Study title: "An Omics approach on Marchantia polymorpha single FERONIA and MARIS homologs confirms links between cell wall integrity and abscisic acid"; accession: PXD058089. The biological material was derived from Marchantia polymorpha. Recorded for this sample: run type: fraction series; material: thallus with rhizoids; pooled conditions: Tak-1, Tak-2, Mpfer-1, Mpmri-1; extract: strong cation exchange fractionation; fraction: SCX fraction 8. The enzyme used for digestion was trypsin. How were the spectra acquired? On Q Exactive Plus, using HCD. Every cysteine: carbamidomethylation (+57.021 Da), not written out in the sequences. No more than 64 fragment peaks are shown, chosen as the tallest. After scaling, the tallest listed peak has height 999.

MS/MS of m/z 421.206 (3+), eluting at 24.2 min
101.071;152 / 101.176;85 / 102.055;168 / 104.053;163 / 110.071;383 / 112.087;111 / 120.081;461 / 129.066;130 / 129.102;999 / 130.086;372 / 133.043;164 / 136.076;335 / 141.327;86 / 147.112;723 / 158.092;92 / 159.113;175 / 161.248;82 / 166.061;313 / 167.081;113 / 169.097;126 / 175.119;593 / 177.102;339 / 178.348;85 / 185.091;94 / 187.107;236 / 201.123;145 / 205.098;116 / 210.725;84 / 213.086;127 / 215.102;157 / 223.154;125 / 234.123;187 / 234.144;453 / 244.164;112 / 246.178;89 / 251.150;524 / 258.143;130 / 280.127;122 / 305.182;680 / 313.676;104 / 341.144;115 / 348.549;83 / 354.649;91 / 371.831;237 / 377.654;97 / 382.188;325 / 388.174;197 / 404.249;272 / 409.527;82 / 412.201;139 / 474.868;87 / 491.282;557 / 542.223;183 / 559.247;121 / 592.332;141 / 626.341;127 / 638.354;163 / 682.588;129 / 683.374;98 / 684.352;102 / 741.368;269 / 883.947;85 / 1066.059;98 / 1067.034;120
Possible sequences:
- IHMCQTSVASK - very strong, 99%
Mods: only the fixed ones | Explained intensity: 47% | From protein: Ribosomal protein/NADH dehydrogenase domain-containing protein (AXG93_2167s1050, A0A176W6M3) | Species: Marchantia polymorpha | Measured neutral mass: 1260.596 Da
Ion assignments: immonium Q at 101.071; immonium M at 104.053; immonium H at 110.071; y_1-H2O at 129.102; y_1-NH3 at 130.086; immonium C(cam) at 133.043; y_1 at 147.112; a_2 at 223.154; y_2 at 234.144; b_2 at 251.150; internal SVA at 258.143; y_3 at 305.182; b_6-NH3(2+) at 377.654; b_3 at 382.188; y_4 at 404.249; y_5 at 491.282; b_4 at 542.223; y_6 at 592.332